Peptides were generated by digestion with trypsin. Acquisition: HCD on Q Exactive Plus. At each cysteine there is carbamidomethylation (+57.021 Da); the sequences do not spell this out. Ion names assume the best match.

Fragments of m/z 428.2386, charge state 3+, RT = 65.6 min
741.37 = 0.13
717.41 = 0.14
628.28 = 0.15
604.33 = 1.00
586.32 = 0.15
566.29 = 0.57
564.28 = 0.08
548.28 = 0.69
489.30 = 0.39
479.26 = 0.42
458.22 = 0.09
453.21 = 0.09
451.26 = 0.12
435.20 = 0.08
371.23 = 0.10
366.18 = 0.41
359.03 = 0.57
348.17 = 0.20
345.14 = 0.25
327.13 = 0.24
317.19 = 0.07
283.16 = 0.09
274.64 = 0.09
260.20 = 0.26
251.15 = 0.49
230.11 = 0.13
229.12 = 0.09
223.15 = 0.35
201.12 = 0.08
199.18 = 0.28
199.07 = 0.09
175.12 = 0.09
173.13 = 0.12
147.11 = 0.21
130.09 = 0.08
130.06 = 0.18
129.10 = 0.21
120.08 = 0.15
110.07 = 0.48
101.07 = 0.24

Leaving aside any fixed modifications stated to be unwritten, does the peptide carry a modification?
No modifications to list.

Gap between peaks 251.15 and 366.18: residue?
The step is 115.03; aspartate (D) has residue mass 115.03 and matches it.

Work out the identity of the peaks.
101.07 Imm-Q, 110.07 Imm-H, 129.10 y1-H2O, 130.09 y1-NH3, 147.11 y1, 173.13 int(LS-CO), 201.12 int(LS), 223.15 a2, 229.12 int(ID), 230.11 int(TQ), 251.15 b2, 260.20 y2, 274.64 b5-H2O 2+, 327.13 int(DTQ-H2O), 345.14 int(DTQ), 348.17 b3-H2O, 366.18 b3, 371.23 y3-NH3, 451.26 a4, 458.22 int(IDTQ), 479.26 b4, 489.30 y4, 548.28 b5-H2O, 566.29 b5, 586.32 y5-H2O, 604.33 y5, 717.41 y6

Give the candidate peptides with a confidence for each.
HIDLSIDTQIK
Estimated confidence: almost certain

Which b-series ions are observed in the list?
b2, b3, b4 and b5.